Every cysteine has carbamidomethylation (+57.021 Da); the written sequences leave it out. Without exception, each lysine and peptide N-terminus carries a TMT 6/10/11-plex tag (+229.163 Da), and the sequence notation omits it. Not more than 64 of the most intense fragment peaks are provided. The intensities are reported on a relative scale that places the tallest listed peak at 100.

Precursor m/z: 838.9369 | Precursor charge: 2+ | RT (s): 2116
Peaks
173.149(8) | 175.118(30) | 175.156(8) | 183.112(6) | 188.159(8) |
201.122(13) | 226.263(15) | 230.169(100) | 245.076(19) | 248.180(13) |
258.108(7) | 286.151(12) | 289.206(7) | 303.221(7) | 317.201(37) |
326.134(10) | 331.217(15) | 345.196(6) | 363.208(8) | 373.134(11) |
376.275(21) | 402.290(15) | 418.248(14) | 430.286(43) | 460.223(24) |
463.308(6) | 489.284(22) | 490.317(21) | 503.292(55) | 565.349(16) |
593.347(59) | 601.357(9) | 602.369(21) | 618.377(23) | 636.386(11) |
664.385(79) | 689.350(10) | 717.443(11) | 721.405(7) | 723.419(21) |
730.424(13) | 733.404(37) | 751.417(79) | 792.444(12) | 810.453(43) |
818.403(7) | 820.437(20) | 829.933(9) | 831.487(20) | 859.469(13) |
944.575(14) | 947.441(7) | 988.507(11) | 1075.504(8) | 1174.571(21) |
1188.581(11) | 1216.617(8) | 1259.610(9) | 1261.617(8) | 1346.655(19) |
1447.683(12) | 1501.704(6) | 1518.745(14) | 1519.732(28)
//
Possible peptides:
* TSALQEEADSIQR - 99%
Mods: only the fixed ones
Formula: C66[13C]4H118N19[15N]O27
Calculated mass: 1675.8580 Da
Error: +0.8 ppm
Bond coverage: 10 of 12
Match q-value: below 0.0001
Protein: Nesprin-2 (SYNE2, Q8WXH0)
Protein's organism: Homo sapiens
Order taken from the database: A8-D9, I11-Q12
Ion assignments: y1 175.118, y4 503.292, y6 689.350, y7 818.403, y8 947.441, y9 1075.504, y10 1188.581, y11 1259.610, y12 1346.655, b1 331.217, b2 418.248, b3 489.284, b4 602.369, b5 730.424, b6 859.469, b7 988.507, b9 1174.571, b10 1261.617, y2-NH3 286.151, a1 303.221, p-H2O++ 829.933, intact tag 230.169

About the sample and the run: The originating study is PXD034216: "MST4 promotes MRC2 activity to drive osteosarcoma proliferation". This sample is of Homo sapiens origin. Sample conditions: strain: SaOS-2; material: osteosarcoma cells; tmt mix: MST4 overexpression and empty vector control, three replicates each. Peptides were produced with trypsin as the protease. Peptides were fragmented with HCD and the spectra were recorded on Orbitrap Fusion.